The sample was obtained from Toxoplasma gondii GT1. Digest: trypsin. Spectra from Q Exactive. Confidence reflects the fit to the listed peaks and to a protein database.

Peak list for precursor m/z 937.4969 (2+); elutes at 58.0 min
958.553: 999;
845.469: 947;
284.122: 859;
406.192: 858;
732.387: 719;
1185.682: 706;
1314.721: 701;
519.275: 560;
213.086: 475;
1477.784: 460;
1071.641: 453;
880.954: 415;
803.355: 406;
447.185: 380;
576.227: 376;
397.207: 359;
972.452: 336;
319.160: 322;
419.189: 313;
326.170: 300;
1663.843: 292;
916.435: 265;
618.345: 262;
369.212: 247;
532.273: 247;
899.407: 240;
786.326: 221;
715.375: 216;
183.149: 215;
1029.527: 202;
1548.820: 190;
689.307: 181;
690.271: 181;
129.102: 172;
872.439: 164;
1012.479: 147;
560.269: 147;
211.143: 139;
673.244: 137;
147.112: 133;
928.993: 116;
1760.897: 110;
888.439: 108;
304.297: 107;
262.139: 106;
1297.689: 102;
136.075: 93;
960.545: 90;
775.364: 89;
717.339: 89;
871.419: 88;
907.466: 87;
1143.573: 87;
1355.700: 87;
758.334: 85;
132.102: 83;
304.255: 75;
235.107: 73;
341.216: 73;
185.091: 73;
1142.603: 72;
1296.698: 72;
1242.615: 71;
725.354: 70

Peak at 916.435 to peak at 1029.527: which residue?
The observed gap, 113.092, agrees with the residue mass of leucine or isoleucine (L/I), 113.084.

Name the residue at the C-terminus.
K, that is, lysine.

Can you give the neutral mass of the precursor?
Subtract 1.00728 from the m/z and multiply the result by 2: 1872.979 Da.

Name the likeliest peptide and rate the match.
IPDAYENLLLNVLSGDK - 0.99

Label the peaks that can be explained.
147.112 y1 | 262.139 y2 | 319.160 y3 | 406.192 y4 | 519.275 y5 | 618.345 y6 | 732.387 y7 | 845.469 y8 | 958.553 y9 | 1071.641 y10 | 1185.682 y11 | 1314.721 y12 | 1477.784 y13 | 1548.820 y14 | 1663.843 y15 | 1760.897 y16 | 880.954 y16++ | 211.143 b2 | 326.170 b3 | 397.207 b4 | 560.269 b5 | 689.307 b6 | 803.355 b7 | 916.435 b8 | 1029.527 b9 | 1142.603 b10 | 129.102 y1-H2O | 1297.689 y12-NH3 | 872.439 y16-NH3++ | 786.326 b7-NH3 | 899.407 b8-NH3 | 183.149 a2 | 369.212 a4 | 532.273 a5 | 775.364 a7 | 888.439 a8 | 185.091 int PD-CO | 213.086 int PD | 235.107 int AY | 284.122 int PDA | 341.216 int NLL | 447.185 int PDAY | 576.227 int PDAYE | 690.271 int PDAYEN | 136.075 immonium Y

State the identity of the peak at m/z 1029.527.
The peak at m/z 1029.527 is assigned to b9, which represents the first 9 residues (IPDAYENLL), charge 1+.

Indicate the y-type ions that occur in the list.
y1, y2, y3, y4, y5, y6, y7, y8, y9, y10, y11, y12, y13, y14, y15 and y16.